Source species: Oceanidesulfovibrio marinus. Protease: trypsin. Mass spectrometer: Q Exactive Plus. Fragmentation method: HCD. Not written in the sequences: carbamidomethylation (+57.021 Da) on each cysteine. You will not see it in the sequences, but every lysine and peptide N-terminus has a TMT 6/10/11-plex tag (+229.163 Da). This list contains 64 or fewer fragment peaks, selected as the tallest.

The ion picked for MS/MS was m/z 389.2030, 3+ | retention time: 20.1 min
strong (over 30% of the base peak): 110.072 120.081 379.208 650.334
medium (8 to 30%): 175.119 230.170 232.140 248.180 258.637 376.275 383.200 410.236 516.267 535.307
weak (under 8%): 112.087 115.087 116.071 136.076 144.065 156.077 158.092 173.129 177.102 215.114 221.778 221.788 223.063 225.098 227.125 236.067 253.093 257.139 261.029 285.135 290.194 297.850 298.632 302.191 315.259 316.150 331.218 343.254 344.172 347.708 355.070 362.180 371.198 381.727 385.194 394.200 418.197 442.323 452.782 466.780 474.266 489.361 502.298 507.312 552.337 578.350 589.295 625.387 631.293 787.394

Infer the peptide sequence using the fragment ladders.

Precursor at m/z 389.2030 and 3+, hence neutral mass 1164.587 Da.

For the y series, read from the C-terminus and start from water plus a proton (19.018):
y1 175.119: +156.101 = R
y2 232.140: +57.021 = G
y3 379.208: +147.068 = F
y4 516.267: +137.059 = H
y5 631.293: +115.026 = D
Interval from the last y ion to the full peptide (MH+): 534.30 = unidentified residues

Starting from a proton (1.007), the b series reads from the N-terminus:
b1 331.218: +330.211 = T with the terminal +229.16
b3 535.307: +204.089 = perhaps F + G (order unknown)
b4 650.334: +115.027 = D
b5 787.394: +137.060 = H
What is left from the last b ion to MH+ less water: 360.19 = unidentified residues

So far the sequence reads T<204.089>DHFGR, with masses in place of the unread parts.

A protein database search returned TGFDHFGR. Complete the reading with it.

204.089 Da is GF, whose residues add up to 204.090.
The peptide's calculated mass is 1164.588 Da.

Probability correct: 99%
What each peak is:
175.119: y1
232.140: y2
379.208: y3
516.267: y4
258.637: y4(2+)
631.293: y5
316.150: y5(2+)
418.197: y7(2+)
331.218: b1
535.307: b3
650.334: b4
787.394: b5
394.200: b5(2+)
158.092: y1-17
215.114: y2-17
362.180: y3-17
385.194: b5-18(2+)
507.312: a3
383.200: precursor-18(3+)
225.098: int. DH-28
253.093: int. DH
257.139: int. HF-28
285.135: int. HF
110.072: Imm-H
112.087: Imm-R-17
120.081: Imm-F
230.170: cleaved tag